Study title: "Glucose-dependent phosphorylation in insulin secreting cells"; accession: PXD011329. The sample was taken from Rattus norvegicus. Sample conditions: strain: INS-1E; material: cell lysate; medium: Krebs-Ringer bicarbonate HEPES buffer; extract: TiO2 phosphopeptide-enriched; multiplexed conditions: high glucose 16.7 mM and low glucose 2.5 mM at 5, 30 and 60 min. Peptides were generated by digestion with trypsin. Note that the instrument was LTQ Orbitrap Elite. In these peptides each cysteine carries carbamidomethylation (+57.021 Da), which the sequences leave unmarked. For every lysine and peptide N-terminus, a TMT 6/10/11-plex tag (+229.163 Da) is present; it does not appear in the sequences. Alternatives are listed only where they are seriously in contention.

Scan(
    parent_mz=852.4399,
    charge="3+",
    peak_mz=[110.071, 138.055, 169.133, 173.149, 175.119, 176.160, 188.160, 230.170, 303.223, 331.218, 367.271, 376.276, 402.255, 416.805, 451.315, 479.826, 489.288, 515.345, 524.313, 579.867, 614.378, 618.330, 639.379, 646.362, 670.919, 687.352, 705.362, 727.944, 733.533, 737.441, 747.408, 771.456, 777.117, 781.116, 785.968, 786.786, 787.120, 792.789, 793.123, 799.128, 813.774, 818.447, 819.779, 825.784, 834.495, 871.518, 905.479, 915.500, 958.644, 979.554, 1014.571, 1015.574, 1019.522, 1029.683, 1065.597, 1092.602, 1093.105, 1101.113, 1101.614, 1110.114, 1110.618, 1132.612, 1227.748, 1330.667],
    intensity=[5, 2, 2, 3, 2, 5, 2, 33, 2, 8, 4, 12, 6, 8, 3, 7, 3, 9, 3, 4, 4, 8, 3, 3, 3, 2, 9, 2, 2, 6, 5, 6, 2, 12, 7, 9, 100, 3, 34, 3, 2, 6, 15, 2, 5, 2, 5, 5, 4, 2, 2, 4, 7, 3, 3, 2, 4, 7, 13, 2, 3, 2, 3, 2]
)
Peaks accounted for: 376.276 -> y(1), 733.533 -> y(2), 367.271 -> y(2)++, 416.805 -> y(3)++, 331.218 -> b(1), 402.255 -> b(2), 489.288 -> b(3), 618.330 -> b(4), 705.362 -> b(5), 818.447 -> b(6), 905.479 -> b(7), 1019.522 -> b(8), 1132.612 -> b(9), 451.315 -> y(4)-H3PO4++, 958.644 -> y(5)-H3PO4, 479.826 -> y(5)-H3PO4++, 1029.683 -> y(6)-H3PO4, 515.345 -> y(6)-H3PO4++, 579.867 -> y(7)-H3PO4++, 687.352 -> b(5)-H2O, 1330.667 -> b(11)-H3PO4, 303.223 -> a(1), 819.779 -> precursor-H3PO4+++, 230.170 -> tag ion
Hits:
* TASESISNLS(ph)EAGS(ph)VKK - 99%
Modifications: phosphorylation on S10 and phosphorylation on S14
Chemical formula: C94[13C]12H184N23[15N]3O41P2
Theoretical neutral mass: 2554.2901 Da
Mass error: +3.0 ppm
Share of listed intensity explained: 36%
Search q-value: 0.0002
Neutral mass: 2554.298 Da
Order not shown by the fragments: S10-S14